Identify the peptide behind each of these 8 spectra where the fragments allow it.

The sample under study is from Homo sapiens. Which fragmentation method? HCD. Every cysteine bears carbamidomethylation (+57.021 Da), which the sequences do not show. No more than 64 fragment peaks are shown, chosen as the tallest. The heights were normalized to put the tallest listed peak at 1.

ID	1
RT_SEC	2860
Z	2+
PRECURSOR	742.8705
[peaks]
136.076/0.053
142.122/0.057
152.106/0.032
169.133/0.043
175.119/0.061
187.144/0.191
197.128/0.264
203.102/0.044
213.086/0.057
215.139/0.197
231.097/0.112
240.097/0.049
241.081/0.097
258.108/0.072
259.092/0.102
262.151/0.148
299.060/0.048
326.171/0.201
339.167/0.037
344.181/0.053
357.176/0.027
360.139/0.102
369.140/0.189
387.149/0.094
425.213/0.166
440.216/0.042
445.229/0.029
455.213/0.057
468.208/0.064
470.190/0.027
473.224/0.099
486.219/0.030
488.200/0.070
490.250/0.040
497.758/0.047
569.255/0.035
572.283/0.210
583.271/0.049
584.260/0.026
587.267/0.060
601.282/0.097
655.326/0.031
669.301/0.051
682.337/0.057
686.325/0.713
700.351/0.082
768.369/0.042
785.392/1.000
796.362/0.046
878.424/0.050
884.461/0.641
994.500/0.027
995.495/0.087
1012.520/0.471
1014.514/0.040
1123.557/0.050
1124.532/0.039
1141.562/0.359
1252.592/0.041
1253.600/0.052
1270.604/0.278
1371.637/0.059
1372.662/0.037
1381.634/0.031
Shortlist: {"LTEEQVVNFYSR": "99%"}
Molecular formula: C66H101N17O22
Matched intensity: 90%
Identified fragments: 136.076 is imm. Y, 175.119 is y1, 187.144 is a2, 197.128 is b2-18, 203.102 is int TE-28, 213.086 is int TE-18, 215.139 is b2, 231.097 is int TE, 240.097 is int EQ-18, 241.081 is int EE-18, 258.108 is int EQ, 259.092 is int EE, 262.151 is y2, 326.171 is b3-18, 339.167 is int EQV-18, 344.181 is b3, 357.176 is int EQV, 360.139 is int TEE, 369.140 is int EEQ-18, 387.149 is int EEQ, 425.213 is y3, 445.229 is a4, 455.213 is b4-18, 473.224 is b4, 486.219 is int EEQV, 488.200 is int TEEQ, 497.758 is y8-18(2+), 572.283 is y4, 583.271 is b5-18, 584.260 is b5-17, 601.282 is b5, 669.301 is y5-17, 682.337 is b6-18, 686.325 is y5, 700.351 is b6, 768.369 is y6-17, 785.392 is y6, 884.461 is y7, 995.495 is y8-17, 1012.520 is y8, 1123.557 is y9-18, 1124.532 is y9-17, 1141.562 is y9, 1252.592 is y10-18, 1253.600 is y10-18 iso1, 1270.604 is y10

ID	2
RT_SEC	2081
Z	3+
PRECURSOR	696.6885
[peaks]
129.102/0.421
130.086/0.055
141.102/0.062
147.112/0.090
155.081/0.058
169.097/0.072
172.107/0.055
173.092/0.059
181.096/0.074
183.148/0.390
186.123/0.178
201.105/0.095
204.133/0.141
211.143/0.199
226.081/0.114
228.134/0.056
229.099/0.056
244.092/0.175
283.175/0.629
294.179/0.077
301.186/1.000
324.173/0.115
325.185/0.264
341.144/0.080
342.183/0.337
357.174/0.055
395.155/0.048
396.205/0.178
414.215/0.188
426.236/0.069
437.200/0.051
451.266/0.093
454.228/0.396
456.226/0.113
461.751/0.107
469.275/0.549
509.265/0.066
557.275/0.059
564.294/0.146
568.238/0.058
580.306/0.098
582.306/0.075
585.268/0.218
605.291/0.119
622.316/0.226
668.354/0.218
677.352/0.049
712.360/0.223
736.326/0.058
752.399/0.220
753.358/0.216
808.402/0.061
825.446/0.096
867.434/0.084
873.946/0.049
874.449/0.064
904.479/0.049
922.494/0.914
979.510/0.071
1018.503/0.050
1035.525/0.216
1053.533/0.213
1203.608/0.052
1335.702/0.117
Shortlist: {"VANYEESIKMPINEPAPGK selected as M+1": "90%"}
Molecular formula: C92H147N23O30S
Matched intensity: 60%
Identified fragments: 129.102 is y1-18, 130.086 is y1-17, 147.112 is y1, 186.123 is y2-18, 204.133 is y2, 283.175 is y3-18, 301.186 is y3, 325.185 is int PIN, 341.144 is int NEP, 342.183 is int MPI, 357.174 is int INE, 454.228 is int PINE, 456.226 is int MPIN, 461.751 is y9(2+), 469.275 is y5, 580.306 is y6-18, 622.316 is int PINEPA, 712.360 is y7, 825.446 is y8, 904.479 is y9-18, 922.494 is y9, 1035.525 is y10-18, 1053.533 is y10

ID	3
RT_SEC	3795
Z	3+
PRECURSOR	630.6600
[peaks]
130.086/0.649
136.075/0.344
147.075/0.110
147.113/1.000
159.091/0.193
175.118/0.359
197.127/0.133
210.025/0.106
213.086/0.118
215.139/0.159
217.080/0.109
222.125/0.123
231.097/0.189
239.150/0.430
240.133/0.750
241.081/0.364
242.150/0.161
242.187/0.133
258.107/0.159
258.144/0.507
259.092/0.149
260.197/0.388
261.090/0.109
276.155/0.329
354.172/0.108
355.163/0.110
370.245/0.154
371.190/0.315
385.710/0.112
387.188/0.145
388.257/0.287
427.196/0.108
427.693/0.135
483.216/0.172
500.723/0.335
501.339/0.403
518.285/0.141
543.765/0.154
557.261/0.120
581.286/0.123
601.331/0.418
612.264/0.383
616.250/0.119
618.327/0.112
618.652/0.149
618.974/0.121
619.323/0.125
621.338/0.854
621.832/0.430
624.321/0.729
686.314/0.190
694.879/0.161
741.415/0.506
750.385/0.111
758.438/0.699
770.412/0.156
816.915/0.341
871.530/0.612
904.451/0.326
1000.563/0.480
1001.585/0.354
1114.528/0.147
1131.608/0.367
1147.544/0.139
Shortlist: {"QKDEEKMEIQEIQLK selected as M+1": "90%"}
Molecular formula: C80H137N21O29S
Matched intensity: 73%
Identified fragments: 130.086 is y1-17, 147.113 is y1, 231.097 is int EE-28, 239.150 is b2-18, 240.133 is b2-17, 241.081 is int EE-18, 242.150 is int IQ, 242.187 is y2-18, 258.107 is int QE, 258.144 is int EK, 259.092 is int EE, 260.197 is y2, 261.090 is int ME, 354.172 is b3-18, 355.163 is b3-17, 370.245 is y3-18, 371.190 is int EIQ, 387.188 is int EEK, 388.257 is y3, 483.216 is b4-18, 500.723 is b8-18(2+), 501.339 is y4, 557.261 is b9-18(2+), 612.264 is b5-18, 621.338 is y10-18(2+), 621.832 is y10-17(2+), 624.321 is precursor-18(3+), 686.314 is b11-17(2+), 694.879 is y11(2+), 741.415 is y6-17, 750.385 is y12-18(2+), 758.438 is y6, 816.915 is y13(2+), 871.530 is y7, 1000.563 is y8, 1114.528 is b9-17, 1131.608 is y9

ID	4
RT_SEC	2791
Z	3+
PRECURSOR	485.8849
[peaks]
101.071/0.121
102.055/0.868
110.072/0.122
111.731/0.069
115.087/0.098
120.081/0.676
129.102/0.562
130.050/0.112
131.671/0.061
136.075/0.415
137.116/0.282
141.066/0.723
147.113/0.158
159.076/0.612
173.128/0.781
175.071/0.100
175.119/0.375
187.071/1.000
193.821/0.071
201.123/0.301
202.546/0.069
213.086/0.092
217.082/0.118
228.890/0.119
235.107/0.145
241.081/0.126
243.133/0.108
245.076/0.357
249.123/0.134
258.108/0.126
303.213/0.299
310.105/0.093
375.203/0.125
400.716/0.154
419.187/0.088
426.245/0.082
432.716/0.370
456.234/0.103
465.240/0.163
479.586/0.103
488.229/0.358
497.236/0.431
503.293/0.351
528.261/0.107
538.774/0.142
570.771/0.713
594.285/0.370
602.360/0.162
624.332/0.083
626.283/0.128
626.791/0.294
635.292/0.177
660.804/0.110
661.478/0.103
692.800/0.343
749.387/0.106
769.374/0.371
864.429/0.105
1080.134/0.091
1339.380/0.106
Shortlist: {"ADEFEDM[+15.9949]VAEKR": "99%"}
Molecular formula: C60H94N16O24S
Matched intensity: 54%
Identified fragments: 102.055 is imm. E, 120.081 is imm. F, 159.076 is a2, 175.119 is y1, 187.071 is b2, 217.082 is int DE-28, 245.076 is int DE, 303.213 is y2, 375.203 is y6(2+), 400.716 is y7-64(2+), 432.716 is y7(2+), 465.240 is y8-64(2+), 488.229 is y8-18(2+), 497.236 is y8(2+), 503.293 is y4, 538.774 is y9-64(2+), 570.771 is y9(2+), 602.360 is y5, 626.283 is y10-18(2+), 635.292 is y10(2+), 660.804 is y11-64(2+), 692.800 is y11(2+), 864.429 is y7

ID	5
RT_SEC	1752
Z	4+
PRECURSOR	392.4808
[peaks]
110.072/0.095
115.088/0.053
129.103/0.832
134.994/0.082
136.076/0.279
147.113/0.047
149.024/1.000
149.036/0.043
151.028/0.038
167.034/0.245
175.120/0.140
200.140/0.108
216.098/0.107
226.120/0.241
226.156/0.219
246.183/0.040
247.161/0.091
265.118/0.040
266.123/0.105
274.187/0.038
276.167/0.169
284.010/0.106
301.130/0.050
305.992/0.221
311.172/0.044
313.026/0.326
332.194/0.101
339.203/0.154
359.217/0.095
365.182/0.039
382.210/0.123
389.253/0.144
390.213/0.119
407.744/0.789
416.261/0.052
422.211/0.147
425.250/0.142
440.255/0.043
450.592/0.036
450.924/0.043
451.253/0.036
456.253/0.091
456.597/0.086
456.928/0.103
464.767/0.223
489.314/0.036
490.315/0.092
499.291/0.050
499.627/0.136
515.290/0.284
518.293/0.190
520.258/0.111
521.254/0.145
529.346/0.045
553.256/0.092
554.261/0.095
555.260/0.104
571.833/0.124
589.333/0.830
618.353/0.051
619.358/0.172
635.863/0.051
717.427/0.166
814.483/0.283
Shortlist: {"AKPQITNPKAEITR": "99%"}
Molecular formula: C68H119N21O21
Matched intensity: 41%
Identified fragments: 175.120 is y1, 200.140 is b2, 276.167 is y2, 339.203 is int PQI, 359.217 is y6(2+), 389.253 is y3, 407.744 is y7(2+), 425.250 is b4, 440.255 is int PQIT, 456.253 is y8-17(2+), 456.597 is y12(3+), 456.928 is y12(3+) iso1, 464.767 is y8(2+), 499.291 is y13(3+), 515.290 is y9(2+), 518.293 is y4, 571.833 is y10(2+), 589.333 is y5, 635.863 is y11(2+), 717.427 is y6, 814.483 is y7

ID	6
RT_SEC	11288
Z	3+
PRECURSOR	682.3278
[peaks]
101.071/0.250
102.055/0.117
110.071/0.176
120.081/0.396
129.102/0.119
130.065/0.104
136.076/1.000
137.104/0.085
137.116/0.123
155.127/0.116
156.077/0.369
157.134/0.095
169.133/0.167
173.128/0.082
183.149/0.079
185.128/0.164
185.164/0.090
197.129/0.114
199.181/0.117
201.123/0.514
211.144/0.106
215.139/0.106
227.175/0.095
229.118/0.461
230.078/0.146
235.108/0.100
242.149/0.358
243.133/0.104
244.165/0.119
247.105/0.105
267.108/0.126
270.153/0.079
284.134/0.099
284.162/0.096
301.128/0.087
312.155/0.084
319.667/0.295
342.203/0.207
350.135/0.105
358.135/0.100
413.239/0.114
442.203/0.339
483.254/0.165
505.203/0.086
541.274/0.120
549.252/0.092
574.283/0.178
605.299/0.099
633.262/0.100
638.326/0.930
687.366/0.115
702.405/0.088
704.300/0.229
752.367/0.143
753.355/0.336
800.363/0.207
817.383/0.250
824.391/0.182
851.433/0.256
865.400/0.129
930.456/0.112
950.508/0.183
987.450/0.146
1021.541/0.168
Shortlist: {"NN[+0.9840]QFQALLQYADPVSAQH": "55%", "N[+0.9840]NQFQALLQYADPVSAQH": "45%"}
Identified fragments, taking the likeliest candidate: 101.071 is imm. Q, 110.071 is imm. H, 120.081 is imm. F, 136.076 is imm. Y, 156.077 is y1, 157.134 is int AL-28, 169.133 is int PV-28, 185.128 is int AL, 197.129 is int PV, 199.181 is int LL-28, 227.175 is int LL, 230.078 is b2, 235.108 is int YA, 242.149 is int LQ, 267.108 is y2-17, 284.134 is y2, 284.162 is int PVS, 312.155 is int DPV, 319.667 is y6(2+), 350.135 is int YAD, 358.135 is b3, 442.203 is y4, 483.254 is int PVSAQ, 505.203 is b4, 541.274 is y5, 549.252 is y10-18(2+), 633.262 is b5, 638.326 is y6, 704.300 is b6, 753.355 is y7, 800.363 is b7-17, 817.383 is b7, 824.391 is y8, 930.456 is b8, 987.450 is y9

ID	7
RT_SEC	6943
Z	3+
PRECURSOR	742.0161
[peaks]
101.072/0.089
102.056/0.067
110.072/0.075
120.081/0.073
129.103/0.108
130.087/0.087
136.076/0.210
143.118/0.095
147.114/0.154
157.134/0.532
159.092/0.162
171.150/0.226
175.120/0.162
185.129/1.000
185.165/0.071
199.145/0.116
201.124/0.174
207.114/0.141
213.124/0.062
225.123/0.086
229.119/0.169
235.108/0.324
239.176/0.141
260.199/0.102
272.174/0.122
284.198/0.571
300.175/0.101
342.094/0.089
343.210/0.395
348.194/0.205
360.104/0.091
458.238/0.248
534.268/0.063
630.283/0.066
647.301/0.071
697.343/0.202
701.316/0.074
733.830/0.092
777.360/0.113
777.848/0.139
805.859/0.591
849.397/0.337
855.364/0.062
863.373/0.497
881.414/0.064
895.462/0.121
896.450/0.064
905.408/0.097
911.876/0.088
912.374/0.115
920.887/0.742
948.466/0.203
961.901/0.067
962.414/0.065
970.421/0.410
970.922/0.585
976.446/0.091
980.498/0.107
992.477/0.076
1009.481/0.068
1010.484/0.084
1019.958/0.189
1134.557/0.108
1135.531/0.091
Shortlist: {"ALVVDNGSGM[+15.9949]CKAGFAGDDAPR": "90%"}
Molecular formula: C91H146N28O33S2
Matched intensity: 37%
Identified fragments: 120.081 is imm. F, 157.134 is a2, 175.120 is y1, 185.129 is b2, 272.174 is y2, 284.198 is b3, 343.210 is y3, 458.238 is y4, 630.283 is y6, 701.316 is y7, 855.364 is y17-17(2+), 896.450 is b10-64, 905.408 is y9, 912.374 is y18-18(2+), 961.901 is y19-18(2+), 962.414 is y19-17(2+), 970.922 is y19(2+), 976.446 is y10

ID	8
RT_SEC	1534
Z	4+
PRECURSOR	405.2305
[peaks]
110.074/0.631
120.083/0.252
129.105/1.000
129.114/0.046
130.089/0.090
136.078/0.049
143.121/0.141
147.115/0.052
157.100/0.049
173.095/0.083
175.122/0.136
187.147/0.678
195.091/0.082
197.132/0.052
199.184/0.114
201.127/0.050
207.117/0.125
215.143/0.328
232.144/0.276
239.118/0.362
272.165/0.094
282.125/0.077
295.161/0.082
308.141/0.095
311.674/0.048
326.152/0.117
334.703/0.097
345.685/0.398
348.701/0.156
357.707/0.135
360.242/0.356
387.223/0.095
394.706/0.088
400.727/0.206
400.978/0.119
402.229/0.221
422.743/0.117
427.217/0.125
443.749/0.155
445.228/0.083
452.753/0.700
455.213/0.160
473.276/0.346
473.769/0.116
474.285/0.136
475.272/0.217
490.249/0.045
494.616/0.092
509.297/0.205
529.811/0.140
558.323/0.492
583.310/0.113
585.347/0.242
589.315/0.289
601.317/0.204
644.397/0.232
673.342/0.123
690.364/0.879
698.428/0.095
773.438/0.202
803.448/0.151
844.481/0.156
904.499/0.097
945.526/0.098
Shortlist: {"TGKAN[+0.9840]KITITNDKGR": "85%", "TGKANKITITNDKGR selected as M+1": "15%"}
Molecular formula: C67H120N22O24
Matched intensity: 34%
Identified fragments, taking the likeliest candidate: 129.114 is imm. R, 175.122 is y1, 232.144 is y2, 295.161 is y5(2+), 345.685 is y6(2+), 360.242 is y3, 400.978 is precursor-17(4+), 402.229 is y7(2+), 443.749 is y8-18(2+), 452.753 is y8(2+), 475.272 is y4, 509.297 is y9(2+), 589.315 is y5, 673.342 is y6-17, 690.364 is y6, 803.448 is y7, 904.499 is y8